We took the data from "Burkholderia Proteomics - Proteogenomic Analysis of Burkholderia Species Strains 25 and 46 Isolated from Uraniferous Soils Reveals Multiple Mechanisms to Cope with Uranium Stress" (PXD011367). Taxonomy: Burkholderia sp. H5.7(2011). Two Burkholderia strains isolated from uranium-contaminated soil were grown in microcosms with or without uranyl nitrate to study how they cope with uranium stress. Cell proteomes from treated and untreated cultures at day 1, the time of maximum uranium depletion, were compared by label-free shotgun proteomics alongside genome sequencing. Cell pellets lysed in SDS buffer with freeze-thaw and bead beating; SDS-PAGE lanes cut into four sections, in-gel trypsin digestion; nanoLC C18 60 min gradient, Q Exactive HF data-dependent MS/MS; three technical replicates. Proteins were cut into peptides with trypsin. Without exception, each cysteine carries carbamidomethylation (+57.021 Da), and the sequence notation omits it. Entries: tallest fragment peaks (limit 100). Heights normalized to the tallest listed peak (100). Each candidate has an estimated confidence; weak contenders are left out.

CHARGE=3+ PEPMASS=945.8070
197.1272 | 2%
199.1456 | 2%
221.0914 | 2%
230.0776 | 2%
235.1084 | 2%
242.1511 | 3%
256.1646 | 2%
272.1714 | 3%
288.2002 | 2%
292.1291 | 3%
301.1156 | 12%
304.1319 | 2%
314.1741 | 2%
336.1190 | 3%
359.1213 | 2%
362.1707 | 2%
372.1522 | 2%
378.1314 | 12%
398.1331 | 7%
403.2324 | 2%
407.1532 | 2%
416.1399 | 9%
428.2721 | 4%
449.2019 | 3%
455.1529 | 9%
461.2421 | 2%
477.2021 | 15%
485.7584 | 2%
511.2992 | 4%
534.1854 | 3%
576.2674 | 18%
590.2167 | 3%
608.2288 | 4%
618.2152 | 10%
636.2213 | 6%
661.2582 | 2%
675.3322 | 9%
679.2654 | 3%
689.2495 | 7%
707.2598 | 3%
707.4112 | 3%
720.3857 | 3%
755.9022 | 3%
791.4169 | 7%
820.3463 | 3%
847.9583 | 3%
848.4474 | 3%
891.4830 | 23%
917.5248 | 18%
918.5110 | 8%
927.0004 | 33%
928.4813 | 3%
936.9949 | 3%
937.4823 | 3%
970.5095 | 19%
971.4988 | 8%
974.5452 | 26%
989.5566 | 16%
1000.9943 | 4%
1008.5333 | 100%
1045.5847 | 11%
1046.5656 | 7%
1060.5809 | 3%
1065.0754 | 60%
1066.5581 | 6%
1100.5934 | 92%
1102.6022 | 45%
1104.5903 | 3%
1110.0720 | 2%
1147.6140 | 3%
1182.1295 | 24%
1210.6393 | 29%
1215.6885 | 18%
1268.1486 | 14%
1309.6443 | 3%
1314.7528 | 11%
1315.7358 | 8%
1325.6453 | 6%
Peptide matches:
1. GGADDGYAIYASLAALGALDEQGVERPR - 99%
PTMs: none; Elemental formula: C122H191N35O43; Theoretical neutral mass: 2834.3835 Da; Precursor mass error: +5.5 ppm; Cleavages seen: 16 of 27; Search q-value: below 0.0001; Neutral mass: 2834.399 Da; Order taken from the database: G1-A3, L16-D20, E21-E25, P27-R28
Assignments: {"y2": 272.1714, "y3": 428.2721, "y8": 970.5095, "y8++": 485.7584, "y13++": 720.3857, "y14++": 755.9022, "y15++": 791.4169, "y16++": 847.9583, "y17++": 891.4830, "y18++": 927.0004, "y19++": 1008.5333, "y20++": 1065.0754, "y21++": 1100.5934, "y22++": 1182.1295, "y23++": 1210.6393, "y24++": 1268.1486, "y25++": 1325.6453, "b4": 301.1156, "b5": 416.1399, "b7": 636.2213, "b8": 707.2598, "b9": 820.3463, "y12-NH3": 1309.6443, "b5-H2O": 398.1331, "b6-H2O": 455.1529, "b7-H2O": 618.2152, "b8-H2O": 689.2495, "a7": 608.2288, "a8": 679.2654, "GY internal": 221.0914, "YA internal": 235.1084, "ALG internal": 242.1511, "LAA internal": 256.1646, "GYA internal": 292.1291, "DGY internal": 336.1190, "GADD internal": 359.1213}